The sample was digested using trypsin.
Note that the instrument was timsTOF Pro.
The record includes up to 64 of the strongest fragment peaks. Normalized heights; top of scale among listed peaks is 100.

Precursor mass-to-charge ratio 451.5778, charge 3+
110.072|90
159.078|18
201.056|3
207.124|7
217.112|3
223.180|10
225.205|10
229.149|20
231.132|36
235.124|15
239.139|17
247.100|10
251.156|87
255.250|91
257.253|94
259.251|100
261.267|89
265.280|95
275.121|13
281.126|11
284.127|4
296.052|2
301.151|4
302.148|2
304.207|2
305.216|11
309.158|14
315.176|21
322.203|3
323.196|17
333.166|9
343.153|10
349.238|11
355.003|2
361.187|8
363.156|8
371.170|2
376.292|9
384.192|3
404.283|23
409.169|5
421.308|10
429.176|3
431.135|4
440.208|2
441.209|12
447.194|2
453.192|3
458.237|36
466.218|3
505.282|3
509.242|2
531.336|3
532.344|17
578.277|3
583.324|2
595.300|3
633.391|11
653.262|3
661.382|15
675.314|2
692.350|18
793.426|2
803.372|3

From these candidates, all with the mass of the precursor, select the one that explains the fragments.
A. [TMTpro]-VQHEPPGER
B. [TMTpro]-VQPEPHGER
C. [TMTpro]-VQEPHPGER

It is C, [TMTpro]-VQEPHPGER. Looking at matched b and y ions, we get 4 for A, 4 for B and 7 for C.

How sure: 0.99
Identified fragments:
110.072 imm(H)
458.237 y4
404.283 b1
692.350 y6
532.344 b2
661.382 b3
441.209 y4-NH3
633.391 a3
305.216 tag ion
376.292 a1
361.187 y3
284.127 int. PGE
578.277 y5-NH3
803.372 y7-H2O
595.300 y5
466.218 y8-H2O++
675.314 y6-NH3